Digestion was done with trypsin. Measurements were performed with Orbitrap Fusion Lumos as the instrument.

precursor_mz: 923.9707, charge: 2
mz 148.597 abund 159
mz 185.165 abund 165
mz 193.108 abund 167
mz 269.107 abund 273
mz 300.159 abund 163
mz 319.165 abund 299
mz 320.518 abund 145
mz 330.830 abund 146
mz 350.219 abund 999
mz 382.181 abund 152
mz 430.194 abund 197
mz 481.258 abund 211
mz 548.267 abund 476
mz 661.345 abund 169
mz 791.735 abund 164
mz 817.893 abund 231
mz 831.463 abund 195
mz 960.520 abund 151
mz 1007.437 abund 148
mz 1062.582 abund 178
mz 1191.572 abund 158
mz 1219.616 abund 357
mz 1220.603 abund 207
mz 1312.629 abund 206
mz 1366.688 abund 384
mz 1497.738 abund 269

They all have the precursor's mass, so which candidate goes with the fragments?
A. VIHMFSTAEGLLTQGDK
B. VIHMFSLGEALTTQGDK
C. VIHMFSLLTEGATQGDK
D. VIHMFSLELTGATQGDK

The answer is A, VIHMFSTAEGLLTQGDK. The matched b and y ions number 10 for A, 8 for B, 8 for C and 8 for D.

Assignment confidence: near certain
Interpreted peaks: 350.219 b3, 548.267 y5, 1366.688 y13, 1219.616 y12, 319.165 y3, 269.107 internal HM, 1497.738 y14, 817.893 y15++, 481.258 b4, 430.194 y4-NH3, 831.463 y8, 661.345 y6, 185.165 a2